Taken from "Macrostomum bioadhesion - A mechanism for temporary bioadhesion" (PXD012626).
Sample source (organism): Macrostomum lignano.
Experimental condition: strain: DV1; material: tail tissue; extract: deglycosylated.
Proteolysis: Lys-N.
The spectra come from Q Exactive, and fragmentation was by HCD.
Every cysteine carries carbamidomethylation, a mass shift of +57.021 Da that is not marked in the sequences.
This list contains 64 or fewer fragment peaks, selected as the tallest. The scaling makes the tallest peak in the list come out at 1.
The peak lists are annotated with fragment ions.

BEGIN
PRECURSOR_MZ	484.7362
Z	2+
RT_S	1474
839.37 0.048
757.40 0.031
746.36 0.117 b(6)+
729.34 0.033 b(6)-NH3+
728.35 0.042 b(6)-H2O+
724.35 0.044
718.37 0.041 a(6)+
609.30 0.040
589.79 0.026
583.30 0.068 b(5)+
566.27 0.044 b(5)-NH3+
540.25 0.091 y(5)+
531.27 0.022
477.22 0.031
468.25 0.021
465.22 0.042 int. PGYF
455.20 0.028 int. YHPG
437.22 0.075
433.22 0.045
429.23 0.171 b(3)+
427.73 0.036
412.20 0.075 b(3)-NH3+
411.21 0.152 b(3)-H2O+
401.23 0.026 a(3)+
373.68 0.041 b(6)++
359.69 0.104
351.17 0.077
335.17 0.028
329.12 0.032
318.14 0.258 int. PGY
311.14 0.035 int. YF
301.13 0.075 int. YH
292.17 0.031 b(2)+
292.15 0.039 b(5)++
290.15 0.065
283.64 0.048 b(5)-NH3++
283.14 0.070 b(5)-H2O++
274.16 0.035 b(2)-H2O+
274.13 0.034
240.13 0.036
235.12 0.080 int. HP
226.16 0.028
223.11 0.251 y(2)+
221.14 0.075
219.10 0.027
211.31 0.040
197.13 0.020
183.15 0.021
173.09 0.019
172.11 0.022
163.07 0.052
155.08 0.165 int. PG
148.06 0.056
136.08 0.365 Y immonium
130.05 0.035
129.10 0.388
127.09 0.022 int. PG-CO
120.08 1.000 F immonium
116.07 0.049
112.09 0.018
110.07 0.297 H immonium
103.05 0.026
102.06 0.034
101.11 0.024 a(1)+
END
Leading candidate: KYHPGYFG, 0.90
Elemental formula: C48H61N11O11 | Mass error: +2.7 ppm | Matched intensity: 69% | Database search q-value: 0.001 | Precursor neutral mass: 967.458 Da | Residues the ladder does not order: K1-Y2, P4-G5, F7-G8